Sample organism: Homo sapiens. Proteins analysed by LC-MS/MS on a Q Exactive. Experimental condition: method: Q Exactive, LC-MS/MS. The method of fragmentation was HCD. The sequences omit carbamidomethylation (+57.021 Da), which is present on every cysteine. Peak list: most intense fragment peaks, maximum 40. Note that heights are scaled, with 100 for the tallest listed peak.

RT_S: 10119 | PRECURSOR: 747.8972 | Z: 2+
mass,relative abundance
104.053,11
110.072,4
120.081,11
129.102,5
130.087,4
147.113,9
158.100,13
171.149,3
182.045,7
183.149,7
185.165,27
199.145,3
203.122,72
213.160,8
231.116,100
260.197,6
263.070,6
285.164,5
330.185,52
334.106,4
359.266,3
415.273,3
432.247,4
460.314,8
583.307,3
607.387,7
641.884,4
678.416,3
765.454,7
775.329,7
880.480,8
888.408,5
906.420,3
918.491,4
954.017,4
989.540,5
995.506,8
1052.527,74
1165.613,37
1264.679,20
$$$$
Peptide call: MVVIGDDSAFTVLK
Assignment confidence: very high
Mods: none
Elemental formula: C67H111N15O21S
Monoisotopic mass: 1493.7800 Da
Error: -0.1 ppm
Matched intensity: 86%
Backbone bonds with an ion: 12 of 13
Protein's organism: Homo sapiens
Peak assignments: {"Imm-M": 104.053, "Imm-F": 120.081, "y1-H2O": 129.102, "y1-NH3": 130.087, "y1": 147.113, "int. VV-CO": 171.149, "int. VI-CO": 185.165, "int. VV": 199.145, "a2": 203.122, "int. VI": 213.160, "b2": 231.116, "y2": 260.197, "b3": 330.185, "y3": 359.266, "y4": 460.314, "y11²⁺": 583.307, "y5": 607.387, "y6": 678.416, "y7": 765.454, "y8": 880.480, "b9": 888.408, "y9": 995.506, "y10": 1052.527, "y11": 1165.613, "y12": 1264.679}